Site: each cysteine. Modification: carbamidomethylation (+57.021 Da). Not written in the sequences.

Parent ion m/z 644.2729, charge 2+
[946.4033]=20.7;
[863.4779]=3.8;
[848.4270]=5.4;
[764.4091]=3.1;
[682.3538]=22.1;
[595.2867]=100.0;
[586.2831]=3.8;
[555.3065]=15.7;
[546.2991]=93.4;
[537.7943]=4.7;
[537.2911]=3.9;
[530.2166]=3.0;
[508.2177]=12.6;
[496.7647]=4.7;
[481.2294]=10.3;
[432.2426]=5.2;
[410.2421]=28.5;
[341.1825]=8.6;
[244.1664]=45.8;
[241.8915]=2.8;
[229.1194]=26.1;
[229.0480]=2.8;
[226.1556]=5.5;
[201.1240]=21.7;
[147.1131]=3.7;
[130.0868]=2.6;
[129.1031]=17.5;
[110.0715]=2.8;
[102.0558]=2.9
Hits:
1. VEVERS(ph)PS(ph)PK (probable)
PTMs: phosphorylation on S6 and phosphorylation on S8
Molecular formula: C48H84N14O23P2
Calculated mass: 1286.5309 Da
Bond coverage: 4 of 9
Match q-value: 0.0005
Measured neutral mass: 1286.531 Da
Order taken from the database: V1-E2, V3-S6, P7-S8
Ions assigned: [(147.1131, "y1 +K"), (244.1664, "y2 +P"), (508.2177, "y4 +PS(ph)"), (530.2166, "y8++"), (229.1194, "b2 +VE"), (129.1031, "y1-H2O"), (130.0868, "y1-NH3"), (226.1556, "y2-H2O"), (410.2421, "y4-H3PO4"), (481.2294, "y8-H3PO4++"), (682.3538, "b6-H3PO4"), (946.4033, "b8-H3PO4"), (201.1240, "a2"), (595.2867, "p-H3PO4++"), (102.0558, "imm E")]

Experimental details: The sample material stems from Caenorhabditis elegans. The study asks how C. elegans encodes a learned salt concentration, and seeks neuronal targets of the kinase PKC-1. Neuron-specific proteins were biotinylated by pan-neuronal TurboID and enriched with streptavidin. Total and phosphopeptide profiles were then compared between pkc-1 loss-of-function mutants and worms expressing gain-of-function pkc-1 pan-neuronally, in triplicate. Conditions of this sample: material: whole animals, neuronal proteins labelled by TurboID; genotype: pan-neuronal pkc-1(A160E) gain of function; pan-neuronal TurboID; time: young adult; extract: streptavidin-enriched proteins, phosphopeptides. Enzyme used for proteolysis: trypsin. Fragment spectra were generated by HCD and measured on Q Exactive HF.